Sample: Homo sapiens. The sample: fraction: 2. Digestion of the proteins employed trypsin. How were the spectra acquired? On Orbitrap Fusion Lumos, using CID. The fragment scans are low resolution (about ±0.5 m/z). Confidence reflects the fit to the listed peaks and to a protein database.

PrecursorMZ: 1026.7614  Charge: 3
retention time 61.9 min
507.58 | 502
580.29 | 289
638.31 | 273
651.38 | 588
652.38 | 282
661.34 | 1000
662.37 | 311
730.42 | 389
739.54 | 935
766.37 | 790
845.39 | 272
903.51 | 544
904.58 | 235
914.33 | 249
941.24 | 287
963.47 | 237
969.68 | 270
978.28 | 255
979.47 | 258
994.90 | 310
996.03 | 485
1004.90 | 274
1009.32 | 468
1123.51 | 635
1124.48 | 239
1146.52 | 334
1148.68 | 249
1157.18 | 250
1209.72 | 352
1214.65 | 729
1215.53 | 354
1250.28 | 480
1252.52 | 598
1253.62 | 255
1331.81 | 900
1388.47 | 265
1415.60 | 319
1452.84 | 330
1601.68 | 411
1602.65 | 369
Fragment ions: 580.29 [y4], 651.38 [y5 +A], 766.37 [y6 +D], 903.51 [y7 +H], 1146.52 [y9 +DQ], 638.31 [y10²⁺ +E], 739.54 [y12²⁺ +SD], 914.33 [y15²⁺ +YAD], 978.28 [y16²⁺ +E], 1209.72 [y20²⁺], 661.34 [b4], 845.39 [b6 +PS], 1123.51 [b8 +YD], 1252.52 [b9 +E], 1415.60 [b10 +Y], 1601.68 [b12 +AD], 1157.18 [b18²⁺], 1214.65 [b19²⁺ +D], 1250.28 [b20²⁺ +A], 1388.47 [b22²⁺ +YL], 1452.84 [b23²⁺ +E], 969.68 [y16-H2O²⁺], 730.42 [a5 or y12-H2O²⁺], 1331.81 [b21²⁺ or y22²⁺], 652.38 [y5+i], 662.37 [b4+i], 904.58 [y7+i], 1124.48 [b8+i], 1253.62 [b9+i], 1602.65 [b12+i]
Best match: [+229.1629]-EGMNPSYDEYADSDEDQHDAYLER [99%]
Modifications: a TMT 6/10/11-plex tag on the N-terminus | Chemical formula: C126[13C]4H185N32[15N]O52S | Precursor mass error: -1.6 ppm | Intensity explained: 79% | Source protein: FACT complex subunit SSRP1 (SSRP1, Q08945) | Protein positions: 432-455